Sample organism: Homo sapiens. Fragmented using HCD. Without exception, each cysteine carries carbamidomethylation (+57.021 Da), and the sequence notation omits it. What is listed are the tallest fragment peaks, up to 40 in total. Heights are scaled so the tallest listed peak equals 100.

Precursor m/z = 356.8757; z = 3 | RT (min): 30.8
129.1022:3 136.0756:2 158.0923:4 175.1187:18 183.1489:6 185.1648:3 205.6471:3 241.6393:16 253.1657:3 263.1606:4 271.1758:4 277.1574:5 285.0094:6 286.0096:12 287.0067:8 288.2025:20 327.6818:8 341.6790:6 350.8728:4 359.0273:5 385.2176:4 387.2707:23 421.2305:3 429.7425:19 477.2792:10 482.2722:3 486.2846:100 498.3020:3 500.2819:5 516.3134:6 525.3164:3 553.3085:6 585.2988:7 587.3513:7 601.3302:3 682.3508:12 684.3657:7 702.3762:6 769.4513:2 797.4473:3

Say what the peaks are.
175.1187 -> y1, 288.2025 -> y2, 387.2707 -> y3, 516.3134 -> y4, 587.3513 -> y5, 702.3762 -> y6, 429.7425 -> y7++, 486.2846 -> y8++, 482.2722 -> b4, 241.6393 -> b4++, 553.3085 -> b5, 277.1574 -> b5++, 682.3508 -> b6, 341.6790 -> b6++, 158.0923 -> y1-NH3, 271.1758 -> y2-NH3, 498.3020 -> y4-H2O, 684.3657 -> y6-H2O, 421.2305 -> y7-NH3++, 477.2792 -> y8-H2O++, 183.1489 -> a2, 525.3164 -> a5, 350.8728 -> p-H2O+++, 385.2176 -> internal LRD

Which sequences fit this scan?
PLRDAEVLR - 0.99

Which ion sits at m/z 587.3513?
The ion y5 accounts for m/z 587.3513: the last 5 residues (AEVLR), charge 1+.

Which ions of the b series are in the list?
b4, b5 and b6.

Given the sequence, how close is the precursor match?
Calculated m/z 356.8769 implies an error of -3.2 ppm.

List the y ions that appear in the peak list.
y1, y2, y3, y4, y5, y6, y7 and y8.